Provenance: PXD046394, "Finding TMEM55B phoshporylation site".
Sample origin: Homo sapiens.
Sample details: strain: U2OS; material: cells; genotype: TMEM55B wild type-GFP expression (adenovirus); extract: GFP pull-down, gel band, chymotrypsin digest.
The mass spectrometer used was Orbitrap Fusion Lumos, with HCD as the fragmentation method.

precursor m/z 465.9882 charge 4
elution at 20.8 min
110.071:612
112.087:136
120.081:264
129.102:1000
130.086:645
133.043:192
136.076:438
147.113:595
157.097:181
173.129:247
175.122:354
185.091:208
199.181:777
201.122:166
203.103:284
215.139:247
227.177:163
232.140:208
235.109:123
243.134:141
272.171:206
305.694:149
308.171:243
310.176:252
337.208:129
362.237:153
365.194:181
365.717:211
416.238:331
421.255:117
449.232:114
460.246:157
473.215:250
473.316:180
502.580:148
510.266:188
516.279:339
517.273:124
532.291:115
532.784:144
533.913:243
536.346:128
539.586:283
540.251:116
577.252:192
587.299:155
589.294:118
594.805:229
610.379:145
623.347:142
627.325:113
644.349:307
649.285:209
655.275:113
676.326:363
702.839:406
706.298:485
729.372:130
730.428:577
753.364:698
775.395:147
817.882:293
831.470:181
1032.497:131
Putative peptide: LLETTDRPD(-18.01)GHQNNLR (medium, 80%)
Annotation: 110.071 is Imm-H | 112.087 is Imm-R-NH3 | 175.122 is y1 | 199.181 is a2 | 227.177 is b2 | 502.580 is y13^3 | 594.805 is y10^2 | 627.325 is y5-NH3 | 644.349 is y5 | 702.839 is y12^2 | 753.364 is y13^2 | 817.882 is y14^2 | 1032.497 is y9